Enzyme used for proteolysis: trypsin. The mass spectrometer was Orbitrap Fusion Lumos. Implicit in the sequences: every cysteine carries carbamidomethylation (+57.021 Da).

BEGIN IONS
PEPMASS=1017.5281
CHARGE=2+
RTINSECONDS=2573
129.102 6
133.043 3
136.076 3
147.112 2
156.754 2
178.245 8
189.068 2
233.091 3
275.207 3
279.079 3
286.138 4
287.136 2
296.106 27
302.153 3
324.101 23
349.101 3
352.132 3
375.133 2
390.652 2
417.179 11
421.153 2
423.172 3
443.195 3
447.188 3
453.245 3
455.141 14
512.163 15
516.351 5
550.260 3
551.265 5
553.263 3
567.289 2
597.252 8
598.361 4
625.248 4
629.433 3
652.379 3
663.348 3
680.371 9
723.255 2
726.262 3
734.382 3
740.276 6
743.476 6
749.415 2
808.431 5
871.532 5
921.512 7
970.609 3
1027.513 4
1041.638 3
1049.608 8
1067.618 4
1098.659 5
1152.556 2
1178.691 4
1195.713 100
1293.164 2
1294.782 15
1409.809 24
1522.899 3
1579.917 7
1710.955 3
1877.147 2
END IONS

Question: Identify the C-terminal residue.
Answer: Lysine (K)

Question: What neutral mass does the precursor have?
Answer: Neutral mass = 2 × (m/z − 1.00728) = 2033.042 Da.

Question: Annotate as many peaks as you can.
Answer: 147.11 -> y1; 275.21 -> y2; 516.35 -> y4; 629.43 -> y5; 743.48 -> y6; 871.53 -> y7; 970.61 -> y8; 1041.64 -> y9; 1098.66 -> y10; 1195.71 -> y11; 598.36 -> y11(2+); 1294.78 -> y12; 1409.81 -> y13; 1522.90 -> y14; 1579.92 -> y15; 1710.96 -> y16; 324.10 -> b2; 455.14 -> b3; 512.16 -> b4; 625.25 -> b5; 740.28 -> b6; 129.10 -> y1-18; 1178.69 -> y11-17; 133.04 -> a1; 296.11 -> a2; 597.25 -> a5; 189.07 -> int MG; 286.14 -> int GID; 302.15 -> int MGI; 352.13 -> int YMG; 417.18 -> int MGID; 453.25 -> int PGAVQ; 567.29 -> int PGAVQN; 136.08 -> Imm-Y

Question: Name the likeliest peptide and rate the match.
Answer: CYMGIDVPGAVQNIQLKK
Confidence: 99%

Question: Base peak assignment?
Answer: The peak at m/z 1195.713 is the ion y11, which here means the last 11 residues (PGAVQNIQLKK), charge 1+.